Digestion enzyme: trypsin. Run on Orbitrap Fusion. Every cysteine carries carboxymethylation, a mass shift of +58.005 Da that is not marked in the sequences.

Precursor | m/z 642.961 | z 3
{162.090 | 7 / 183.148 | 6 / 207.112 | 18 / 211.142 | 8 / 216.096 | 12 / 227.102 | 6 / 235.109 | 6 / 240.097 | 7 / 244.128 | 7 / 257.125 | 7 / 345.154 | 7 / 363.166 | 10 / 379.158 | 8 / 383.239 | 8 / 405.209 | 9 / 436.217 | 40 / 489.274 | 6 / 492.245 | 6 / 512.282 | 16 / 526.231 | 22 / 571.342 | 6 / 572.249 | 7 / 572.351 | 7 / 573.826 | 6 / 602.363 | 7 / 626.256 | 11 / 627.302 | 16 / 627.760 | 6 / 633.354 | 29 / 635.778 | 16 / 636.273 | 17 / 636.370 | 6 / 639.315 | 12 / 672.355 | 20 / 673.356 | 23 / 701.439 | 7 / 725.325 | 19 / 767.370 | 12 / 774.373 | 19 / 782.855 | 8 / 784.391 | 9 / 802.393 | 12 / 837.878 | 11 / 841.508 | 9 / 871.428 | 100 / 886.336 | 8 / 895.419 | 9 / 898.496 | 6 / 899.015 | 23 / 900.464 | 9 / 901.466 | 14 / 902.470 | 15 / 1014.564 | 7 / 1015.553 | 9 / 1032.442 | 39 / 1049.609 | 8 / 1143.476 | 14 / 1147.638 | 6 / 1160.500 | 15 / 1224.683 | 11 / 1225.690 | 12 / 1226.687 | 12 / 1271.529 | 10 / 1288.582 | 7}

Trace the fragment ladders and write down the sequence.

Given a precursor m/z of 642.961 and a charge of 3+, the neutral mass equals 1925.861 Da.

y ions read from the C-terminal end; the starting point is water plus a proton (19.018):
y? 383.239: +364.221 = a gap, not read here
y? 512.282: +129.043 = E
y? 627.302: +115.020 = D
y? 774.373: +147.071 = F
y? 871.428: +97.055 = P
y? 1032.442: +161.014 = C(+58.01)
y? 1160.500: +128.058 = Q
The gap from the last y ion to the whole peptide (MH+) is 766.37, which corresponds to a gap, not read here

Here is the b series, read from the N-terminus and starting from a proton (1.007):
b2 235.109: +234.102 = perhaps A + Y, or F + S, or H + P (order unknown)
b3 363.166: +128.057 = Q
b4 526.231: +163.065 = Y
b5 639.315: +113.084 = L/I
b6 767.370: +128.055 = Q

Combined: <gap 234.102>QYLQQCPFDE<gap 364.221>. These steps give only the mass of each gap. Mass does not tell L from I, so L stands for either.

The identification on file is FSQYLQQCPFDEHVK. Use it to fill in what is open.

234.102 = FS (calculated 234.100)
364.221 = HVK (calculated 364.222)
Calculated mass 1925.862 Da; observed 1925.861 Da.

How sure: very strong, 99%
Ions assigned:
  383.239 y3+
  512.282 y4+
  627.302 y5+
  774.373 y6+
  871.428 y7+
  436.217 y7++
  1032.442 y8+
  1160.500 y9+
  782.855 y12++
  235.109 b2+
  363.166 b3+
  526.231 b4+
  639.315 b5+
  767.370 b6+
  1143.476 y9-NH3+
  1271.529 y10-NH3+
  635.778 y10-H2O++
  636.273 y10-NH3++
  837.878 y13-H2O++
  345.154 b3-H2O+
  207.112 a2+
  216.096 internal SQ
  257.125 internal QQ
  379.158 internal SQY
  492.245 internal SQYL
  626.256 internal PFDEH
  725.325 internal PFDEHV